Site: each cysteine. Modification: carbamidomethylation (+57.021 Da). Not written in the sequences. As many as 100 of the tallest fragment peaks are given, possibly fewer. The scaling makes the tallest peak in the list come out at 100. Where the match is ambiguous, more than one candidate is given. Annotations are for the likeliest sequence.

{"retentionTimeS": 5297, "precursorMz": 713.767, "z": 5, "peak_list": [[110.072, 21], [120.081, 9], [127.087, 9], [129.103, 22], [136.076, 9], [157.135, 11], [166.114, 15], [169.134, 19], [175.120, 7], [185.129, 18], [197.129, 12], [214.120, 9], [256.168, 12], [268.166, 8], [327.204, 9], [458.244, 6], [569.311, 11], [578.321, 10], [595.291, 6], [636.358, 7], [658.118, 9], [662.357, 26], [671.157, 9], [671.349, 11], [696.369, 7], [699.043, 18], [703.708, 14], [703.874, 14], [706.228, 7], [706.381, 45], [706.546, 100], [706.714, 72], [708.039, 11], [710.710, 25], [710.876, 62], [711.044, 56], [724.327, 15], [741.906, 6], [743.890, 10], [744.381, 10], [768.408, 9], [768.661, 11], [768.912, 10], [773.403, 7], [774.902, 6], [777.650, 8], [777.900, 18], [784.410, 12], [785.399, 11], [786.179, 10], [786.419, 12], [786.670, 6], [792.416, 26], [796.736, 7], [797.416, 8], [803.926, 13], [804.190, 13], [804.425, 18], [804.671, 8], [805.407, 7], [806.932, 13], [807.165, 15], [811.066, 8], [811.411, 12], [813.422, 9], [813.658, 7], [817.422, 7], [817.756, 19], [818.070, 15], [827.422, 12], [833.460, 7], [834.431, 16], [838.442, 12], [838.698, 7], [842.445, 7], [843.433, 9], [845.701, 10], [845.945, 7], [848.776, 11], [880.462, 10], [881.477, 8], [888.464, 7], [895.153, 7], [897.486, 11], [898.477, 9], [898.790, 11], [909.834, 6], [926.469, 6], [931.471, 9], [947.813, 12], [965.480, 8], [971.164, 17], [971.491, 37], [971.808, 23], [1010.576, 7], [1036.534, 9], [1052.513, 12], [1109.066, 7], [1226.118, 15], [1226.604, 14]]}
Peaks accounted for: y1 +R 175.120, y9(2+) 569.311, y11(2+) +SV 662.357, y12(2+) +Y 743.890, y13(2+) +P 792.416, y17(2+) 1052.513, y18(2+) +I 1109.066, y19(3+) +H 785.399, y20(2+) +P 1226.118, y20(3+) 817.756, y24(3+) 971.164, y26(3+) +PV 1036.534, b2 +LA 185.129, b3 +A 256.168, b4 +A 327.204, b5 +M 458.244, b7-H2O 636.358, a2 157.135, imm H 110.072, imm F 120.081, imm Y 136.076, y24(3+) iso1 971.491
Sequence: LAAAMPVAFLEPHINEYNPYSVYTTKSPRER
Posterior probability: 0.90
Chemical formula: C162H246N42O47S; Calculated monoisotopic mass: 3563.7871 Da; Bond coverage: 14 of 30; Observed mass: 3563.799 Da

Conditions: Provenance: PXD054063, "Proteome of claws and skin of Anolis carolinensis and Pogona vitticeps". The study covers Anolis carolinensis and Pogona vitticeps. Sample conditions: material: back skin. Enzyme used for proteolysis: trypsin. Note that the data were acquired on Orbitrap Exploris 480 with HCD fragmentation.